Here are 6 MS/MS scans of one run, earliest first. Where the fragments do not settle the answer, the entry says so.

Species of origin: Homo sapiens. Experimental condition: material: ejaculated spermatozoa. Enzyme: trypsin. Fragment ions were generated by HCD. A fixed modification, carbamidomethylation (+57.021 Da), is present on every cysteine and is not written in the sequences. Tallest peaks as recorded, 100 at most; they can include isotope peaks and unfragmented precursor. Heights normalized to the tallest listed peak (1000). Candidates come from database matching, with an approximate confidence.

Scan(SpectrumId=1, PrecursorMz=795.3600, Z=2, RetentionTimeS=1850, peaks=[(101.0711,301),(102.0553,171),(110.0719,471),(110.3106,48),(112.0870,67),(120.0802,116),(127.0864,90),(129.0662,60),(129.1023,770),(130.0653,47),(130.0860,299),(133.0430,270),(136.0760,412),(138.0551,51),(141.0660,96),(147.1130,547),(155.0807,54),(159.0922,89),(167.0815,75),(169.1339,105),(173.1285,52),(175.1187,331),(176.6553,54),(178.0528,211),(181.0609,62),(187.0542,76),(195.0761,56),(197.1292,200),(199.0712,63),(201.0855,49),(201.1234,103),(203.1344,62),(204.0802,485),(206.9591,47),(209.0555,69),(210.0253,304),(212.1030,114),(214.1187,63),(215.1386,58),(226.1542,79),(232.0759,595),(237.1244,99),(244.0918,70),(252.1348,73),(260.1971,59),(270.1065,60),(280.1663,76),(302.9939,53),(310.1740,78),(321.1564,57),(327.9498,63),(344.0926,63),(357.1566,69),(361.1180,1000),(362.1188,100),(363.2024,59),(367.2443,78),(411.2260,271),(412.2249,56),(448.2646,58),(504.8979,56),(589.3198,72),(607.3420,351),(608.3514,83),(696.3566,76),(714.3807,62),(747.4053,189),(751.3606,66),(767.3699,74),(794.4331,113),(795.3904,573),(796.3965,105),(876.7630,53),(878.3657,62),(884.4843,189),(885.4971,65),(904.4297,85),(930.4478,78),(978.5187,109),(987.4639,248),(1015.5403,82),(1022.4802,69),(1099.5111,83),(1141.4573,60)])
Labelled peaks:
147.1130,y1 +K
310.1740,y2 +Y
411.2260,y3 +T
607.3420,y5 +PV
767.3699,y6 +C
930.4478,y7 +Y
987.4639,y8 +G
232.0759,b2 +CA
361.1180,b3 +E
129.1023,y1-H2O
130.0860,y1-NH3
133.0430,a1
204.0802,a2
169.1339,int(PV-CO)
173.1285,int(VT-CO)
197.1292,int(PV)
201.0855,int(AE)
201.1234,int(VT)
357.1566,int(CPV)
101.0711,imm. Q
102.0553,imm. E
136.0760,imm. Y
362.1188,b3 isotope
Peptide: CAELQGYCPVTYK picked at isotope +1
ID confidence: 90%
Formula: C69H105N17O22S2; Organism: Homo sapiens

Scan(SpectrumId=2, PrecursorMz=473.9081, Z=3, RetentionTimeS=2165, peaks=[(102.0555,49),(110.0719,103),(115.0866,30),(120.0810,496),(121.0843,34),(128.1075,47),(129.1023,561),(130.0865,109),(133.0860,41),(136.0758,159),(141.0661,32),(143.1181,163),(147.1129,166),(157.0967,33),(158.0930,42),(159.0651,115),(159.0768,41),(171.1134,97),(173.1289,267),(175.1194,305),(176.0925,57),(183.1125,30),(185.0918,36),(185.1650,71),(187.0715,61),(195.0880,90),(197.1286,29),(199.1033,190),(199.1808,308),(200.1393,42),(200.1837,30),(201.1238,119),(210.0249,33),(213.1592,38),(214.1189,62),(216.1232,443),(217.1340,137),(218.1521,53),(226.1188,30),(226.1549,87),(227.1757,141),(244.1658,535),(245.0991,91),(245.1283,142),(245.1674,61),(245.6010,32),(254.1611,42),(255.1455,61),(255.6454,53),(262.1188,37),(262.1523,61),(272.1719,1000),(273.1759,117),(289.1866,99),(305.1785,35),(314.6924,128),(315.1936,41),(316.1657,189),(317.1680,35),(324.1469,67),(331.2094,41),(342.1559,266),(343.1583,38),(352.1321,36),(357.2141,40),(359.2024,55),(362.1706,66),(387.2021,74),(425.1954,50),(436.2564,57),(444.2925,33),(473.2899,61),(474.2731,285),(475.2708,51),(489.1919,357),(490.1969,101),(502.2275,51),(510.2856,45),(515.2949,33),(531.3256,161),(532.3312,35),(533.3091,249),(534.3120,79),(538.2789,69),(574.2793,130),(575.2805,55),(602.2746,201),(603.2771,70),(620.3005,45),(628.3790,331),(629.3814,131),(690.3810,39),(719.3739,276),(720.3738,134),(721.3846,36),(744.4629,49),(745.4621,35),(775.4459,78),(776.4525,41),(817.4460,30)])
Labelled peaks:
147.1129,y1 +K
218.1521,y2 +A
289.1866,y3 +A
436.2564,y4 +F
533.3091,y5 +P
719.3739,y7 +GE
195.0880,b2 +HG
342.1559,b3 +F
489.1919,b4 +M[Oxidation]
245.0991,b4 2+
602.2746,b5 +L
129.1023,y1-H2O
130.0865,y1-NH3
200.1393,y2-H2O
201.1238,y2-NH3
324.1469,b3-H2O
425.1954,b4-CH4SO
538.2789,b5-CH4SO
574.2793,a5
316.1657,int(PFA)
352.1321,int(GFM[Oxidation])
387.2021,int(PFAA)
102.0555,imm. E
110.0719,imm. H
120.0810,imm. F
121.0843,imm. F isotope
245.6010,b4 2+ isotope
317.1680,int(PFA) isotope
343.1583,b3 isotope
490.1969,b4 isotope
534.3120,y5 isotope
575.2805,a5 isotope
603.2771,b5 isotope
720.3738,y7 isotope
Peptide: HGFM[Oxidation]LVGEPFAAK
ID confidence: 99%
Formula: C66H98N16O17S; Organism: Homo sapiens

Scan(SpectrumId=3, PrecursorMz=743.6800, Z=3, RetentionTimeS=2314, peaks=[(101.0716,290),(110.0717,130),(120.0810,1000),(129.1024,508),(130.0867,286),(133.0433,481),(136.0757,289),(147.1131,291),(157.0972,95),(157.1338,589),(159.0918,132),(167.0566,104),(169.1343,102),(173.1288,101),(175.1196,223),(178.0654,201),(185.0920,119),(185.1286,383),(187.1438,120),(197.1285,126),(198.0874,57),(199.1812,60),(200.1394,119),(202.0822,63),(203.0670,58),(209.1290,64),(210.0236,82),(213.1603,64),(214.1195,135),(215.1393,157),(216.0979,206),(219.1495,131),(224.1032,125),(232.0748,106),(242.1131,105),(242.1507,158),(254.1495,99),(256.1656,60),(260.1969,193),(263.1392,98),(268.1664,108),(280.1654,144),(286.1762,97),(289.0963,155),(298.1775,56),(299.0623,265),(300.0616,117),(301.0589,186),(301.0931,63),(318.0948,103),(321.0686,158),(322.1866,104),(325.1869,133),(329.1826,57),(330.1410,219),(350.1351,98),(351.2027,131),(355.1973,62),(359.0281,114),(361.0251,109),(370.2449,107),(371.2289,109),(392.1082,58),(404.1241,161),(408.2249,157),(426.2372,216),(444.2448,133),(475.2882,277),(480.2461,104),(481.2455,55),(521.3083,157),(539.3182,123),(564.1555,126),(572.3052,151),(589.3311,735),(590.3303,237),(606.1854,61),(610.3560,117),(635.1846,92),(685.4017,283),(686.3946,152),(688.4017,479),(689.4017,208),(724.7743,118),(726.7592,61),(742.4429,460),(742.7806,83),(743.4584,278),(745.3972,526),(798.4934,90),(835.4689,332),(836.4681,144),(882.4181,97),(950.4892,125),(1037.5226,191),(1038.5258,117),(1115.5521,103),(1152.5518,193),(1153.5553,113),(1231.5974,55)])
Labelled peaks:
147.1131,y1 +K
260.1969,y2 +I
475.2882,y4 +SQ
589.3311,y5 +N
688.4017,y6 +V
835.4689,y7 +F
950.4892,y8 +D
1037.5226,y9 +S
1152.5518,y10 +D
185.1286,b2 +AL
242.1507,b3 +G
444.2448,b5 +TT
129.1024,y1-H2O
130.0867,y1-NH3
370.2449,y3-H2O
371.2289,y3-NH3
572.3052,y5-NH3
325.1869,b4-H2O
426.2372,b5-H2O
539.3182,b6-H2O
610.3560,b7-H2O
157.1338,a2
268.1664,int(TLA-H2O)
286.1762,int(TLA)
318.0948,int(DSD)
329.1826,int(SQI)
330.1410,int(NSQ)
350.1351,int(SDF)
392.1082,int(ACC)
404.1241,int(CQD)
564.1555,int(CCQD)
101.0716,imm. Q
120.0810,imm. F
133.0433,imm. C(cam)
590.3303,y5 isotope
689.4017,y6 isotope
836.4681,y7 isotope
1038.5258,y9 isotope
1153.5553,y10 isotope
Peptide: ALGTTLACCQDSDFVNSQIK picked at isotope +1
ID confidence: 70%
Competing matches: ALGTTLACCQ[Deamidated]DSDFVNSQIK - 20%
Either deamidation, or the instrument picked a heavier isotope.
Organism: Homo sapiens

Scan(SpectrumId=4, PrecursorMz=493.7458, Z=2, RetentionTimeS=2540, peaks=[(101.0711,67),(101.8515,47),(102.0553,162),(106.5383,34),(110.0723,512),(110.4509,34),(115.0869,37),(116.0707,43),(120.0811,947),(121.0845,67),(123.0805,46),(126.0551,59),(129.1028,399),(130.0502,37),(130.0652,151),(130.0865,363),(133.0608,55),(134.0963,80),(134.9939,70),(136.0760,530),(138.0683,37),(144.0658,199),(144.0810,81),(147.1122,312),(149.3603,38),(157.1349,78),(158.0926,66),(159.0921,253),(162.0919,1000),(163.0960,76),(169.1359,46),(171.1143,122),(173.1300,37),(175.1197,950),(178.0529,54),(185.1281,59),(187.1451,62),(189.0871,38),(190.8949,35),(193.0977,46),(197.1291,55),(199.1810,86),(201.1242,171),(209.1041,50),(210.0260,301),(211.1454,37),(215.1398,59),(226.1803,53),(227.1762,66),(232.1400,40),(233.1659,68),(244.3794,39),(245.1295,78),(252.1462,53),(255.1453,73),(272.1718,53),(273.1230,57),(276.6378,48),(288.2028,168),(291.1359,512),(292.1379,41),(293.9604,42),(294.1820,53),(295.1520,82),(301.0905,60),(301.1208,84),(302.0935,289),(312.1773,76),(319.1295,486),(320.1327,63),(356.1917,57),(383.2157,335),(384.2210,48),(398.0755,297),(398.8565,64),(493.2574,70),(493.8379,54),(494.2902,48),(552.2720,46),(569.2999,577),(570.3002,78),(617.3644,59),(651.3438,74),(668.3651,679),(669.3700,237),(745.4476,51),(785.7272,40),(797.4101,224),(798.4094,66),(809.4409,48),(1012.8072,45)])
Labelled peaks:
175.1197,y1 +R
312.1773,y2 +H
383.2157,y3 +A
569.2999,y4 +W
668.3651,y5 +V
797.4101,y6 +E
319.1295,b2 +[Acetyl]-FE
158.0926,y1-NH3
295.1520,y2-NH3
552.2720,y4-NH3
276.6378,y4-NH3 2+
651.3438,y5-NH3
301.1208,b2-H2O
162.0919,a1
291.1359,a2
209.1041,int(AH)
102.0553,imm. E
110.0723,imm. H
120.0811,imm. F
159.0921,imm. W
121.0845,imm. F isotope
163.0960,a1 isotope
292.1379,a2 isotope
320.1327,b2 isotope
384.2210,y3 isotope
570.3002,y4 isotope
669.3700,y5 isotope
798.4094,y6 isotope
Peptide: [Acetyl]-FEVWAHR
ID confidence: 99%
Formula: C47H63N13O11; Organism: Homo sapiens

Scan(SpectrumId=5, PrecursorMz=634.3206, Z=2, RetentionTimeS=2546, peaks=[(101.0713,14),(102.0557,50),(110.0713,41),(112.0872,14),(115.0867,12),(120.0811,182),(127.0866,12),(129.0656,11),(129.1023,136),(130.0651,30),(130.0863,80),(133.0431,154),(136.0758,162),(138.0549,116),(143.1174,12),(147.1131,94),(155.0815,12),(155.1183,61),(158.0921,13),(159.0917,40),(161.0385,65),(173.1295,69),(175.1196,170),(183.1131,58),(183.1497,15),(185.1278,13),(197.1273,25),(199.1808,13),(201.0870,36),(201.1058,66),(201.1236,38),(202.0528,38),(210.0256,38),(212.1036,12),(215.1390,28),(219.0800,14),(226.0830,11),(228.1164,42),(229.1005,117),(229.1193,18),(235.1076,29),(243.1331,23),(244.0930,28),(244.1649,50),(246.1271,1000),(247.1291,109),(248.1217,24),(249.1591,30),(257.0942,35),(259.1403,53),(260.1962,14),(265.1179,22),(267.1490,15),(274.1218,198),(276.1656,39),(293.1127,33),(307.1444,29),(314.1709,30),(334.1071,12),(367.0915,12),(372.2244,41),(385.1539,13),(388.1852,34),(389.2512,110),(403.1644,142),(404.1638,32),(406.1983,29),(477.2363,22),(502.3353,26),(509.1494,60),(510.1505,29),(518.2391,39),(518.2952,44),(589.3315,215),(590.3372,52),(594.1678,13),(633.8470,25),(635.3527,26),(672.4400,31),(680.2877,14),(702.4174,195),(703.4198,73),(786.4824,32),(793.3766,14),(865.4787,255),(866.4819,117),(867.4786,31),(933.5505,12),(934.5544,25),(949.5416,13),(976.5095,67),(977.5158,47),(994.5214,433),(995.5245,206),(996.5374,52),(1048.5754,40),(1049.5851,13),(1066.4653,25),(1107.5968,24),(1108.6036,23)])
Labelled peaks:
175.1196,y1 +R
276.1656,y2 +T
389.2512,y3 +L
518.2952,y4 +E
589.3315,y5 +A
702.4174,y6 +L
865.4787,y7 +Y
994.5214,y8 +E
1107.5968,y9 +I
274.1218,b2 +CI
403.1644,b3 +E
158.0921,y1-NH3
259.1403,y2-NH3
372.2244,y3-NH3
976.5095,y8-H2O
385.1539,b3-H2O
133.0431,a1
246.1271,a2
185.1278,int(LA)
197.1273,int(LT-H2O)
201.0870,int(AE)
215.1390,int(LT)
243.1331,int(IE)
265.1179,int(EY-CO)
293.1127,int(EY)
314.1709,int(LAE)
388.1852,int(IEY-H2O)
406.1983,int(IEY)
477.2363,int(EYLA)
102.0557,imm. E
112.0872,imm. R-NH3
136.0758,imm. Y
247.1291,a2 isotope
404.1638,b3 isotope
590.3372,y5 isotope
703.4198,y6 isotope
866.4819,y7 isotope
867.4786,y7 2nd isotope
977.5158,y8-H2O isotope
995.5245,y8 isotope
1108.6036,y9 isotope
Peptide: CIEYLAELTR
ID confidence: 99%
Formula: C55H90N14O18S; Organism: Homo sapiens

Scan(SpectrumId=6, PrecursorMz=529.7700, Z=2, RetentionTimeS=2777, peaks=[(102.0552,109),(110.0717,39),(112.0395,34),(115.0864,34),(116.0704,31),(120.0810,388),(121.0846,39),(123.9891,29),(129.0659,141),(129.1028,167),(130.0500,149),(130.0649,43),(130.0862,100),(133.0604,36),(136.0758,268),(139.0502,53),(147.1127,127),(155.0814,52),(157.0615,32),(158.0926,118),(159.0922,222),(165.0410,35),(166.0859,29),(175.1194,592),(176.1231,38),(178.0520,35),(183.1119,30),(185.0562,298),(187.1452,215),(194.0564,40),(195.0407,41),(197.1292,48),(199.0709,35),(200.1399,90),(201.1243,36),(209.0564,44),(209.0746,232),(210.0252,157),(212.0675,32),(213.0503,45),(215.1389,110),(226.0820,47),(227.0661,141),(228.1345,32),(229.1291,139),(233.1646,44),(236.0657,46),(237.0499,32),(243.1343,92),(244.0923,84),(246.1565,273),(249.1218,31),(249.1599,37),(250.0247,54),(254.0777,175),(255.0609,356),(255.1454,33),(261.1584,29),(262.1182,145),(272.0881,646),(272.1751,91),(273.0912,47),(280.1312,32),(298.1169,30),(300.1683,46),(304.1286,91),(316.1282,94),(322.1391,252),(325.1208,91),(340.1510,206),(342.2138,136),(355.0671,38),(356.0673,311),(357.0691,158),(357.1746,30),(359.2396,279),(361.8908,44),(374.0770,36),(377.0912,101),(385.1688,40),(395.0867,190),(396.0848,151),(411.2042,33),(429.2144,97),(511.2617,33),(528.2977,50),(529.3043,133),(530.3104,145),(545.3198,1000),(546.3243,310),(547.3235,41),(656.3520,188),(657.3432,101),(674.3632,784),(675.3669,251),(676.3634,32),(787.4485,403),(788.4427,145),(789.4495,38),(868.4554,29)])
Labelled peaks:
175.1194,y1 +R
246.1565,y2 +A
359.2396,y3 +L
545.3198,y4 +W
674.3632,y5 +E
787.4485,y6 +L
272.0881,b2 +[Acetyl]-DN
385.1688,b3 +L
158.0926,y1-NH3
229.1291,y2-NH3
342.2138,y3-NH3
656.3520,y5-H2O
657.3432,y5-NH3
254.0777,b2-H2O
255.0609,b2-NH3
130.0500,a1
244.0923,a2
357.1746,a3
200.1399,int(NL-CO)
215.1389,int(LE-CO)
228.1345,int(NL)
243.1343,int(LE)
272.1751,int(WL-CO)
298.1169,int(EW-H2O)
300.1683,int(WL)
316.1282,int(EW)
411.2042,int(LEW-H2O)
429.2144,int(LEW)
102.0552,imm. E
159.0922,imm. W
176.1231,y1 isotope
273.0912,b2 isotope
546.3243,y4 isotope
547.3235,y4 2nd isotope
675.3669,y5 isotope
Peptide: [Acetyl]-DNLEWLAR
ID confidence: 90%
Formula: C47H71N13O15; Organism: Homo sapiens